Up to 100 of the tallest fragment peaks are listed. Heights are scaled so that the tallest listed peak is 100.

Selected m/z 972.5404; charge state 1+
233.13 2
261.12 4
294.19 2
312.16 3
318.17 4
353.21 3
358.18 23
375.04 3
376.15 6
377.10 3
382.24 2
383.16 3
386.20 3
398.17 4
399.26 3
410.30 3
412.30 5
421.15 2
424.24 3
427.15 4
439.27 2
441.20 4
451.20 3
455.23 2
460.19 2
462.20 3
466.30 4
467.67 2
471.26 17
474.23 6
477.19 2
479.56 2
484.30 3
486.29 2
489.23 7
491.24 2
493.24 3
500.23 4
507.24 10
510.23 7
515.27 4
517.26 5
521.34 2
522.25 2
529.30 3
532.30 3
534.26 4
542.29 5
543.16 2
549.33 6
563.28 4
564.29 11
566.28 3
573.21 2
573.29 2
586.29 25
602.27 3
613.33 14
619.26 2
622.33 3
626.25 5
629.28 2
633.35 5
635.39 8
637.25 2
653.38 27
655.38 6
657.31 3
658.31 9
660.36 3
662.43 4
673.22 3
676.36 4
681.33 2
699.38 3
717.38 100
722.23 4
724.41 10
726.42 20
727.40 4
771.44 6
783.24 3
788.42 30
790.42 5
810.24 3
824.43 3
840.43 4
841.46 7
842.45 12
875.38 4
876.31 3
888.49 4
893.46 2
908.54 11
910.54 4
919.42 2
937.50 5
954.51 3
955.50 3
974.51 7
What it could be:
1. LAAPIM[+15.9949]LDL, 0.99
Chemical formula: C44H77N9O13S
Theoretical neutral mass: 971.5362 Da
Precursor mass error: -3.1 ppm
Bonds covered: 7 of 8
Source protein: Inositol-3-phosphate synthase 1 (ISYNA1, Q9NPH2)
Protein positions: 422-430
Taxon: Homo sapiens
Order not shown by the fragments: L1-A2
Annotated peaks: 353.21: b4, 358.18: internal PIM[+15.9949], 376.15: internal M[+15.9949]LD, 466.30: b5, 471.26: internal PIM[+15.9949]L, 489.23: y4-H2O, 507.24: y4, 549.33: b6-CH4SO, 586.29: internal PIM[+15.9949]LD, 613.33: b6, 653.38: y6-CH4SO, 662.43: b7-CH4SO, 699.38: y6-H2O, 717.38: y6, 724.41: y7-CH4SO, 726.42: b7, 788.42: y7, 841.46: b8, 908.54: precursor-CH4SO, 954.51: precursor-H2O, 955.50: precursor-NH3

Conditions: Sample origin: Homo sapiens. Experimental condition: material: pleural effusion cells; clinical group: epithelioid malignant pleural mesothelioma; extract: HLA class I peptides (W6/32 immunoprecipitation). Enzyme field: none; sample not digested. These spectra were measured on Bruker Daltonics timsTOF series.